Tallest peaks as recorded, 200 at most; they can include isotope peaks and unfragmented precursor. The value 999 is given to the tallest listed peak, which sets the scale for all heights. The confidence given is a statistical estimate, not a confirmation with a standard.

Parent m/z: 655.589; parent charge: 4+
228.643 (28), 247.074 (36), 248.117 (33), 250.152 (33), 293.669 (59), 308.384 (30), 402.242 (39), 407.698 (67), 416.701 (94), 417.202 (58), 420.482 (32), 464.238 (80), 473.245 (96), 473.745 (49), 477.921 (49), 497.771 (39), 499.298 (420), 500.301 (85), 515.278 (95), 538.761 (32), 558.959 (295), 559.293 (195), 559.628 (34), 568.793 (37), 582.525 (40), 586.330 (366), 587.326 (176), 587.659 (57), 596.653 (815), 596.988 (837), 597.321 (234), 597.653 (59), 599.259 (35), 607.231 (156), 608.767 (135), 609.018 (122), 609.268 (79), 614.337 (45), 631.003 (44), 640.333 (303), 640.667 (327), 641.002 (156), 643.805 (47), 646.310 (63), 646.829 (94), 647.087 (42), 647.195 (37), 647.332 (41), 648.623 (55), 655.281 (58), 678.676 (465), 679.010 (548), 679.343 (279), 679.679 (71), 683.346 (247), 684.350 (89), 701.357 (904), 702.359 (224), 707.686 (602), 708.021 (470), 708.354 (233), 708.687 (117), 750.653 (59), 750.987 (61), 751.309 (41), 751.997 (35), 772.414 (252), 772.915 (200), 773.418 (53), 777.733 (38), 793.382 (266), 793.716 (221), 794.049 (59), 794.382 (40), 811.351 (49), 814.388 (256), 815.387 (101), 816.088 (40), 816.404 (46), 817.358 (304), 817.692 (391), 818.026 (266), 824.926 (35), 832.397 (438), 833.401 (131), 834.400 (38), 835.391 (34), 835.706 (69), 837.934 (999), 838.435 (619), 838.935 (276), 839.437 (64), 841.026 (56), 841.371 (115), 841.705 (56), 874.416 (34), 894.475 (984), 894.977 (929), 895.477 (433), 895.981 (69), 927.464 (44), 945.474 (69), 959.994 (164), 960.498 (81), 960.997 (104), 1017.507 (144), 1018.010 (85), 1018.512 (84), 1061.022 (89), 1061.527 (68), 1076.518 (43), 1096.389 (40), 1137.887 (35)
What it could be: {"PGEVRPDITHQSLLMLMDSPLNR": 0.90}
Elemental formula: C112H187N33O35S2 | Calculated monoisotopic mass: 2618.3309 Da | Bonds covered: 8 of 22 | Protein: Ribosomal RNA small subunit methyltransferase NEP1 (Emg1, O35130) | Residues: 80-102 | Residues the ladder does not order: P1-L14, N22-R23
Peak annotations:
b15^2+ 837.93
b16^2+ 894.48
b16^2+ isotope 894.98
y6 701.36
b16^3+ isotope 596.99
b16^3+ 596.65
b15^2+ isotope 838.44
b19^3+ 707.69
b18^3+ isotope 679.01
b19^3+ isotope 708.02
b18^3+ 678.68
y7 832.40
b16^2+ 2nd isotope 895.48
y4 499.30
y5 586.33
b17^3+ isotope 640.67
b17^3+ 640.33
b15^3+ 558.96
b18^3+ 2nd isotope 679.34
b15^2+ 2nd isotope 838.94
y7-H2O 814.39
b14^2+ 772.41
y6-H2O 683.35
b16^3+ 2nd isotope 597.32
b19^3+ 2nd isotope 708.35
y6 isotope 702.36
b14^2+ isotope 772.92
b15^3+ isotope 559.29
b17^2+ 959.99
b17^3+ 2nd isotope 641.00
b18^2+ 1017.51
y7 isotope 833.40
b19^3+ 3rd isotope 708.69
b17^2+ 2nd isotope 961.00
y7-H2O isotope 815.39
y8^2+ 473.25
b14^3+ 515.28
y7^2+ 416.70
b19^2+ 1061.02
y6-H2O isotope 684.35
b18^2+ isotope 1018.01
y4 isotope 500.30
b18^2+ 2nd isotope 1018.51
b17^2+ isotope 960.50
y8-H2O^2+ 464.24
b18^3+ 3rd isotope 679.68
b16^2+ 3rd isotope 895.98
y8 945.47
b19^2+ isotope 1061.53
y7-H2O^2+ 407.70
b15^2+ 3rd isotope 839.44
y5^2+ 293.67
b16^3+ 3rd isotope 597.65
y7^2+ isotope 417.20
b14^2+ 2nd isotope 773.42
y8^2+ isotope 473.75
y8-H2O 927.46
y9 1076.52
y3 402.24
b21^3+ 777.73
y7 2nd isotope 834.40
int(MD) 247.07
b15^3+ 2nd isotope 559.63
y4^2+ 250.15
y9^2+ 538.76

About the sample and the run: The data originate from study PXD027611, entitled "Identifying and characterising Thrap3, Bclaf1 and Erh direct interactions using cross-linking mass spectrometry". Sample: Mus musculus. The sample: strain: mouse embryonic stem cells; material: nuclear extract; treatment: DSSO cross-linking; extract: anti-ARID1A immunoprecipitation, high-pH reversed-phase fractionated. enzyme=trypsin. Acquired on Orbitrap Fusion Lumos with CID.